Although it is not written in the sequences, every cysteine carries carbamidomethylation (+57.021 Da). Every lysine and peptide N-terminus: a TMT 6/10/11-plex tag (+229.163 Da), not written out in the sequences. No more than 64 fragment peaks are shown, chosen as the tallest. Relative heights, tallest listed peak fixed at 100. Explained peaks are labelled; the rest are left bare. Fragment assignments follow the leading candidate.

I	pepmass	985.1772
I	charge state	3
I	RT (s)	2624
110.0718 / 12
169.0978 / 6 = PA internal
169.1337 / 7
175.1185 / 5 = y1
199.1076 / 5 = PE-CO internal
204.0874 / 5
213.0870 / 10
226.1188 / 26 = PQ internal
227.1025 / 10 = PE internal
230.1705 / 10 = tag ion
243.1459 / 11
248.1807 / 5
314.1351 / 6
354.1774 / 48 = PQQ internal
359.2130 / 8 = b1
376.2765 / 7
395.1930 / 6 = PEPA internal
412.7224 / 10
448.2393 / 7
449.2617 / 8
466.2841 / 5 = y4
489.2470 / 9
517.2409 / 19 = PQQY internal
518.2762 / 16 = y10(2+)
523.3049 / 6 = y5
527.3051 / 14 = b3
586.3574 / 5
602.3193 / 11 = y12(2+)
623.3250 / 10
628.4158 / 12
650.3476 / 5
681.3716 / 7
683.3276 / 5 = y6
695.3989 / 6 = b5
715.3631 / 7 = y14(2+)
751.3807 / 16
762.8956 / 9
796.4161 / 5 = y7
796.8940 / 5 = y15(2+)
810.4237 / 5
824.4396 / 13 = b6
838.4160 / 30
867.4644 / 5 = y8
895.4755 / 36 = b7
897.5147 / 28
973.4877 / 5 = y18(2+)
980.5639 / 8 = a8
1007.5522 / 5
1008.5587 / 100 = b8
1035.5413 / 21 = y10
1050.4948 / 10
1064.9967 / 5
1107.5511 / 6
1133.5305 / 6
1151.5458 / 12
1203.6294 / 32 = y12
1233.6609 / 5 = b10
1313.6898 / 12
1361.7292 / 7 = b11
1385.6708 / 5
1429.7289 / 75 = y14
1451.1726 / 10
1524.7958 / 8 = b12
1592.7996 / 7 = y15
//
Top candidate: EPAPAEALPQQYPEPAPAALCGPPPR
Reliability: near certain, 99%
Lower-ranked matches: none close
Mods: only the fixed ones; Mass error: +3.1 ppm; Intensity explained: 65%; Bond coverage: 17 of 25; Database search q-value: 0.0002; Neutral mass: 2952.510 Da; Order not shown by the fragments: P2-A3, P4-A5, P9-Q10, P13-E14, P15-A16, P17-A18

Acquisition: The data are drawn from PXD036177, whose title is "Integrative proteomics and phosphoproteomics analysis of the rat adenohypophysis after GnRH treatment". The sample was obtained from Rattus norvegicus. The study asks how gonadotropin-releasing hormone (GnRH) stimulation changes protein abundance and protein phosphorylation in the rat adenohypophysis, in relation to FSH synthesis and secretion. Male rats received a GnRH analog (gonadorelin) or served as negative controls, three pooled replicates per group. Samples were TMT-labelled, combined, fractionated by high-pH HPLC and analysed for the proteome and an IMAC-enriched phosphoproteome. Sample details: material: adenohypophysis; multiplexed conditions: negative control and GnRH (gonadorelin) treated. Proteins were proteolysed with trypsin. Acquisition details: instrument Q Exactive HF, fragmentation HCD.